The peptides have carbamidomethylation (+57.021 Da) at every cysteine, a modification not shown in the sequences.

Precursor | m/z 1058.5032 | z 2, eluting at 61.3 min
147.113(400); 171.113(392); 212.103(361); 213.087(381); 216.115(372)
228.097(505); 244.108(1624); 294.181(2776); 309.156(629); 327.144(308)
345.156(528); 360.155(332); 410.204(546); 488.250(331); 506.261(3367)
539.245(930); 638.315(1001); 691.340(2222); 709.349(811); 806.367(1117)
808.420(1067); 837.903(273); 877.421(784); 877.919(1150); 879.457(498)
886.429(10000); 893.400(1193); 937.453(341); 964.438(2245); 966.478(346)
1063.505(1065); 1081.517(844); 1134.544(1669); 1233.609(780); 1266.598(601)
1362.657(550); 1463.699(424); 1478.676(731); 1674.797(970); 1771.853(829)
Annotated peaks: 886.429 (y17(2+)); 506.261 (y4); 294.181 (y2); 964.438 (y9); 691.340 (y6); 1134.544 (y11); 244.108 (b2); 893.400 (y8); 877.919 (y17-NH3(2+)); 806.367 (y7); 1063.505 (y10); 638.315 (int. PPNTEV); 1674.797 (y16); 539.245 (int. PPNTE); 1771.853 (y17); 877.421 (y17-H2O(2+)); 1233.609 (y12); 309.156 (int. PPN); 1362.657 (y13); 410.204 (int. TPPN); 345.156 (b3); 1463.699 (y14); 147.113 (y1); 171.113 (int. VA); 213.087 (int. PD); 216.115 (a2); 212.103 (int. PN); 360.155 (int. PDF); 488.250 (y4-H2O); 327.144 (b3-H2O); 837.903 (y16(2+))
Proposed peptide: GWTPPNTEVAVASN[+0.9840]GQPDFK (0.99)
Modifications: deamidation on N14; Monoisotopic mass: 2114.9909 Da; Precursor neutral mass: 2114.992 Da

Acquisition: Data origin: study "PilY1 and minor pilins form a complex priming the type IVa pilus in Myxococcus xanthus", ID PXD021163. Species of origin: Myxococcus xanthus DK 1622. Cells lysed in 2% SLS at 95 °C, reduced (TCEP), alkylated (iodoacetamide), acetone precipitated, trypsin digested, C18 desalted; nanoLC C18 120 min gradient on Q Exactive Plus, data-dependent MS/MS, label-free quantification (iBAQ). Recorded for this sample: strain: DK1622 derivative. Protease used: trypsin.